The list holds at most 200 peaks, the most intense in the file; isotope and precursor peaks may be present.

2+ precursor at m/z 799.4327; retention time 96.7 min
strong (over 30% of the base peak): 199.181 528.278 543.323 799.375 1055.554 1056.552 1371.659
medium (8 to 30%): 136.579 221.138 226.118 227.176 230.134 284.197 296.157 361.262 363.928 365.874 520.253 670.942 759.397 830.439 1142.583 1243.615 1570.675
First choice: LIGATSPQASEPGTIR
How sure: high, 99%
Competing matches: -
Calculated mass: 1596.8471 Da
Error: +2.3 ppm
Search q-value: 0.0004
Precursor neutral mass: 1596.851 Da
Residues whose order the peaks leave open: P7-Q8, S10-E11, P12-R16
Assignments:
199.181  a2
226.118  internal PQ
227.176  b2
284.197  b3
528.278  y10++
543.323  b6
759.397  y7
830.439  y8
1055.554  b11
1056.552  b11 M+1
1142.583  y11
1243.615  y12

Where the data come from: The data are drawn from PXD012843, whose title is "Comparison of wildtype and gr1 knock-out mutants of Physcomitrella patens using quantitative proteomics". Source organism: Physcomitrium patens. Experimental condition: material: protonema; treatment: low light; mixed genotypes: wild type background (plastid roGFP2 sensor line) and gr1 knockout. The protease used was trypsin. The instrument in this experiment was Q Exactive; ions were fragmented by HCD.